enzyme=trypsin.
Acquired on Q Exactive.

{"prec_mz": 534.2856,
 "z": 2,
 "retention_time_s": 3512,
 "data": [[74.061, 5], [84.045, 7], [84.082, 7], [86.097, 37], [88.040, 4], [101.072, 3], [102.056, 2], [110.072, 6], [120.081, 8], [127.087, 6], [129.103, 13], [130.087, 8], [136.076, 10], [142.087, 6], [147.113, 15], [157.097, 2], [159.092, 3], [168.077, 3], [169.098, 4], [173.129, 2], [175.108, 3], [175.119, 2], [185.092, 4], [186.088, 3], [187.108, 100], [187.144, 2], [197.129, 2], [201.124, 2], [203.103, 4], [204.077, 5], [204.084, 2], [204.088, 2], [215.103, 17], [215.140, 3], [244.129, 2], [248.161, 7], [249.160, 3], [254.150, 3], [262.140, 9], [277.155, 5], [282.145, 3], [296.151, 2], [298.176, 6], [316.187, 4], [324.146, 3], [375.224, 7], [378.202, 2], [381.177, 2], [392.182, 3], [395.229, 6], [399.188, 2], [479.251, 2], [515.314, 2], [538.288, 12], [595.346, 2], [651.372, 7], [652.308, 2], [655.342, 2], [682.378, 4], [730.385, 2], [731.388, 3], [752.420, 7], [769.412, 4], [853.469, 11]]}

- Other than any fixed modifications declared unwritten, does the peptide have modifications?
  No modification to report.

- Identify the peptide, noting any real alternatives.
  DVTTIYLDK
Probability: 0.99

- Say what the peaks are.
  74.061: Imm-T, 84.082: Imm-K-17, 86.097: Imm-L/I, 88.040: a(1), 129.103: y(1)-18, 130.087: y(1)-17, 136.076: Imm-Y, 147.113: y(1), 173.129: int(VT-28), 175.108: int(TT-28), 185.092: int(TT-18), 187.108: a(2), 187.144: int(TI-28), 197.129: int(TI-18), 201.124: int(VT), 203.103: int(TT), 215.103: b(2), 215.140: int(TI), 244.129: y(2)-18, 249.160: int(IY-28), 262.140: y(2), 277.155: int(IY), 298.176: int(TTI-18), 316.187: int(TTI), 375.224: y(3), 378.202: int(TIY), 392.182: int(YLD), 399.188: b(4)-18, 479.251: int(TTIY), 538.288: y(4), 651.372: y(5), 752.420: y(6), 853.469: y(7)

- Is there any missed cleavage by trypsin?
  Missed sites: 0.

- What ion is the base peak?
  mz=187.108; ion=a(2); description=the first 2 residues (DV), charge 1+, minus CO

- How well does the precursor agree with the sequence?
  Calculated m/z: 534.2846; error: +1.9 ppm.